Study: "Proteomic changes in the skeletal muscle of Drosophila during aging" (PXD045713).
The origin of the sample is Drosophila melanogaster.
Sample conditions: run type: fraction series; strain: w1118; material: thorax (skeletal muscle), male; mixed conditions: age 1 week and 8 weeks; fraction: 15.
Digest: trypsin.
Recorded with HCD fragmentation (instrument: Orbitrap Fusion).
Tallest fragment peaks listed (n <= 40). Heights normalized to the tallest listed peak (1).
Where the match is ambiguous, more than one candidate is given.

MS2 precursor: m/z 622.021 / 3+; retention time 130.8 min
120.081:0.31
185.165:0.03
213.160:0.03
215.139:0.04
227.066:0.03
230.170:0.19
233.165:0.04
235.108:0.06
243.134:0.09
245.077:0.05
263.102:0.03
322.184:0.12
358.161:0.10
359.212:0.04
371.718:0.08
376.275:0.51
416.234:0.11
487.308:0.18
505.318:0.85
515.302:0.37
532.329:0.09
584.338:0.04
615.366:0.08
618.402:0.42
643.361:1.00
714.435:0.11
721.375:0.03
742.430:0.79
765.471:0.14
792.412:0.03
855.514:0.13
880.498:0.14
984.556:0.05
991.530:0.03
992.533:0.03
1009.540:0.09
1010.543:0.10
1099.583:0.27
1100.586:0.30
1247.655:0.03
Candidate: (+229.16)-EGVQVLEDFLEK(+229.16) (confidence 0.99)
Modified residues: a TMT 6/10/11-plex tag on the N-terminus and a TMT 6/10/11-plex tag on K12 | Chemical formula: C79[13C]8H140N16[15N]2O26 | Monoisotopic mass: 1863.0395 Da | Backbone bonds with an ion: 11 of 11 | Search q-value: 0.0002 | From protein: LD23619p (Ude, Q961C4) | Species: Drosophila melanogaster | Precursor neutral mass: 1863.041 Da | Order not fixed by the main ion series: none
Peaks accounted for:
- F immonium, 120.081
- int. VL-CO, 185.165
- int. VL, 213.160
- int. LE-CO, 215.139
- int. ED-H2O, 227.066
- tag ion, 230.170
- int. DF-CO, 235.108
- int. LE, 243.134
- int. ED, 245.077
- int. DF, 263.102
- int. LED, 358.161
- b1, 359.212
- y1, 376.275
- b2, 416.234
- a3, 487.308
- y2, 505.318
- b3, 515.302
- a4, 615.366
- y3, 618.402
- b4, 643.361
- a5, 714.435
- b5, 742.430
- y4, 765.471
- b6, 855.514
- y5, 880.498
- b7, 984.556
- y6-H2O, 991.530
- y6-H2O iso1, 992.533
- y6, 1009.540
- y6 iso1, 1010.543
- b8, 1099.583
- b8 iso1, 1100.586